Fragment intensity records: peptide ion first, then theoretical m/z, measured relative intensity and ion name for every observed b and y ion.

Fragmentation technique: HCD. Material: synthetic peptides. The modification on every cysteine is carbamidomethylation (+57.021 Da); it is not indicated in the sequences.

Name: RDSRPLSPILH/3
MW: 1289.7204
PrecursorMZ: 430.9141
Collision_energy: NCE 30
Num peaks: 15
156.077 100 y(1)
258.138 7 b(4)^2
269.161 12 y(2)
272.135 11 b(2)
363.206 2 b(6)^2
406.722 15 b(7)^2
455.249 6 b(8)^2
479.298 2 y(4)
510.303 6 y(9)^2
511.791 77 b(9)^2
515.268 1 b(4)
566.330 2 y(5)
568.333 75 b(10)^2
776.466 2 y(7)
1022.574 2 b(9)

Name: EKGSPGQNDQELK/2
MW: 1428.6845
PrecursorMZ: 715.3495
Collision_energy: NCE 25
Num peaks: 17
147.113 24 y(1)
258.145 19 b(2)
260.197 21 y(2)
389.239 9 y(3)
402.198 50 b(4)
514.754 9 y(9)^2
517.298 21 y(4)
585.755 10 b(11)^2
642.297 11 b(12)^2
650.828 14 y(12)^2
746.368 8 y(6)
913.401 14 b(9)
1028.501 100 y(9)
1115.533 18 y(10)
1170.502 12 b(11)
1172.554 56 y(11)
1283.586 14 b(12)

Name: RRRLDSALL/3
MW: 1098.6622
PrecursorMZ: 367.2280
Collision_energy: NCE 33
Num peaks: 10
132.102 62 y(1)
157.108 3 b(2)^2
235.159 8 b(3)^2
245.186 6 y(2)
291.701 6 b(4)^2
349.214 68 b(5)^2
392.730 59 b(6)^2
428.249 100 b(7)^2
484.791 17 b(8)^2
855.491 3 b(7)

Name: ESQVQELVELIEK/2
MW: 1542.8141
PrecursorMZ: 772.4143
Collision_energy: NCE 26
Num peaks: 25
147.113 8 y(1)
217.082 2 b(2)
276.155 23 y(2)
345.140 37 b(3)
389.239 18 y(3)
444.209 22 b(4)
502.324 17 y(4)
550.814 4 y(9)^2
572.267 7 b(5)
600.348 4 y(10)^2
631.366 36 y(5)
664.377 12 y(11)^2
701.310 6 b(6)
707.893 3 y(12)^2
730.435 38 y(6)
814.394 7 b(7)
843.519 43 y(7)
913.463 6 b(8)
972.561 66 y(8)
1042.505 4 b(9)
1100.620 100 y(9)
1155.589 5 b(10)
1199.688 42 y(10)
1268.673 2 b(11)
1327.747 4 y(11)

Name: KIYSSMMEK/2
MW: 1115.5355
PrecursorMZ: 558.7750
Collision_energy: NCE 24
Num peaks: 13
147.113 15 y(1)
242.186 13 b(2)
276.155 6 y(2)
405.250 3 b(3)
407.196 4 y(3)
538.236 1 y(4)
625.268 5 y(5)
710.354 3 b(6)
712.300 14 y(6)
841.395 6 b(7)
875.364 100 y(7)
970.437 11 b(8)
988.448 54 y(8)

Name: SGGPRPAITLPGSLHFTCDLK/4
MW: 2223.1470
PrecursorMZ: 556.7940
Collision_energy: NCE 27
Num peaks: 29
145.061 3 b(2)
147.113 4 y(1)
202.082 1 b(3)
260.197 15 y(2)
312.167 2 b(7)^2
368.709 3 b(8)^2
419.233 10 b(9)^2
425.545 18 y(11)^3
455.236 2 b(5)
460.718 2 y(7)^2
463.239 1 y(12)^3
475.775 2 b(10)^2
560.776 3 y(9)^2
589.287 7 y(10)^2
623.326 13 b(7)
636.302 3 y(5)
637.814 100 y(11)^2
675.031 2 y(18)^3
694.038 6 y(19)^3
694.356 13 y(12)^2
713.046 3 y(20)^3
736.410 13 b(8)
744.879 6 y(13)^2
783.371 5 y(6)
837.458 22 b(9)
920.429 4 y(7)
950.542 9 b(10)
1177.567 1 y(10)
1274.620 2 y(11)

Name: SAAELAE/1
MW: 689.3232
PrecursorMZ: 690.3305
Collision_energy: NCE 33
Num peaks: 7
148.060 14 y(1)
159.076 41 b(2)
219.098 27 y(2)
230.114 77 b(3)
332.182 10 y(3)
359.156 100 b(4)
472.240 28 b(5)

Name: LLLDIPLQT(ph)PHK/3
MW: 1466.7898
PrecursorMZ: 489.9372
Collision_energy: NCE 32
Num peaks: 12
147.113 11 y(1)
227.175 47 b(2)
284.172 4 y(2)
381.224 27 y(3)
450.721 79 y(7)^2
455.286 11 b(4)
507.263 11 y(8)^2
562.238 3 y(4)
568.370 4 b(5)
690.297 9 y(5)
900.434 100 y(7)
1128.545 6 y(9)

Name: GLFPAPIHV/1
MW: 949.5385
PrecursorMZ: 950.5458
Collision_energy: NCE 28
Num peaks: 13
255.145 58 y(2)
318.181 8 b(3)
368.229 3 y(3)
415.234 8 b(4)
465.282 100 y(4)
486.271 6 b(5)
536.319 8 y(5)
583.324 5 b(6)
633.372 95 y(6)
696.408 16 b(7)
780.440 23 y(7)
833.467 31 b(8)
893.524 1 y(8)

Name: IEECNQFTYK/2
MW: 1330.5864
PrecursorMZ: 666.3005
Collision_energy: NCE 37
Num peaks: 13
147.113 54 y(1)
243.134 100 b(2)
310.176 68 y(2)
372.177 10 b(3)
411.224 75 y(3)
480.716 3 y(7)^2
558.292 68 y(4)
646.250 1 b(5)
686.351 19 y(5)
800.394 33 y(6)
960.424 35 y(7)
1089.467 38 y(8)
1218.510 20 y(9)

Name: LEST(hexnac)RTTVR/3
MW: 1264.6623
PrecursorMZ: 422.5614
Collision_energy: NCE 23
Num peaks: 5
175.119 2 y(1)
243.134 11 b(2)
468.759 2 y(6)^2
512.275 100 y(7)^2
576.796 61 y(8)^2

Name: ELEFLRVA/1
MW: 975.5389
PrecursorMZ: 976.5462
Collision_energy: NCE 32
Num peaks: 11
243.134 28 b(2)
345.224 14 y(3)
372.177 63 b(3)
458.309 7 y(4)
519.245 39 b(4)
605.377 83 y(5)
632.329 12 b(5)
734.420 8 y(6)
788.430 100 b(6)
847.504 72 y(7)
887.499 29 b(7)